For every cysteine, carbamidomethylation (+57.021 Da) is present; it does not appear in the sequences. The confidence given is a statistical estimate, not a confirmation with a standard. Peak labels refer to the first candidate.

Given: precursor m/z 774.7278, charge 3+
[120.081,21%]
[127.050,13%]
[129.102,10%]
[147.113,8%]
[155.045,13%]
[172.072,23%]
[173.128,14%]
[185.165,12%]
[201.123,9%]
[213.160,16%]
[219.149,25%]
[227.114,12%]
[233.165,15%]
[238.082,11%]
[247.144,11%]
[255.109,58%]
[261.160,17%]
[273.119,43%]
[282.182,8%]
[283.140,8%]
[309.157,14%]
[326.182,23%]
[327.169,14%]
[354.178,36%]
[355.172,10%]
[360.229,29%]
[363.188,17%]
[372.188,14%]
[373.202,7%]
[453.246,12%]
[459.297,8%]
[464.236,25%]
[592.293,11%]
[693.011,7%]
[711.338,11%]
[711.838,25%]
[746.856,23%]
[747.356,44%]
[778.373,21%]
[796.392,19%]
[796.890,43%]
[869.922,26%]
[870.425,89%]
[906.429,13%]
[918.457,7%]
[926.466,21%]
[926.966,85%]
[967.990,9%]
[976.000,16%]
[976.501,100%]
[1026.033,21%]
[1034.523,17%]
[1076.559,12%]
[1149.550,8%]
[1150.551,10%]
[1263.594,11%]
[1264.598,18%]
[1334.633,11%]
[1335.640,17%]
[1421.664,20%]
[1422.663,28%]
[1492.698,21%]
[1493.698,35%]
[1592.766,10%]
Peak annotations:
* 147.113 = y1
* 363.188 = y3
* 464.236 = y4
* 592.293 = y5
* 778.373 = y6
* 906.429 = y7
* 1034.523 = y8
* 1149.550 = y9
* 1263.594 = y10
* 1334.633 = y11
* 1421.664 = y12
* 711.338 = y12++
* 1492.698 = y13
* 746.856 = y13++
* 796.392 = y14++
* 869.922 = y15++
* 926.466 = y16++
* 976.000 = y17++
* 172.072 = b2
* 273.119 = b3
* 372.188 = b4
* 129.102 = y1-H2O
* 155.045 = b2-NH3
* 255.109 = b3-H2O
* 354.178 = b4-H2O
* 453.246 = b5-H2O
* 360.229 = VLF internal
* 459.297 = VVLF internal
* 120.081 = imm(F)
* 1150.551 = y9 isotope
* 1422.663 = y12 isotope
* 1493.698 = y13 isotope
Likeliest peptide: GNTVVLFVASANDKQWQTSEK 0.99
PTMs: none; Calculated mass: 2321.1652 Da; Error: -1.6 ppm; Bond coverage: 18 of 20; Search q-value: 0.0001; From protein: PsbP domain-containing protein 6 (KIW84_032724, A0A9D4XYQ7); Organism: Pisum sativum

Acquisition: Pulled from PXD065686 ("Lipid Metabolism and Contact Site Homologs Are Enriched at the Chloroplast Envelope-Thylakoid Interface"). The biological source of the sample is Lathyrus oleraceus. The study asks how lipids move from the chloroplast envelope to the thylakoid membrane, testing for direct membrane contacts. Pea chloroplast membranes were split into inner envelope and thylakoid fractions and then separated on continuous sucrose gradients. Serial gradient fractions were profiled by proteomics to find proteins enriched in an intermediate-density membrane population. The sample: material: chloroplast membrane fraction; extract: sucrose gradient membrane fraction, in-gel tryptic digest. Digestion protease: trypsin. These spectra were measured on Orbitrap Eclipse.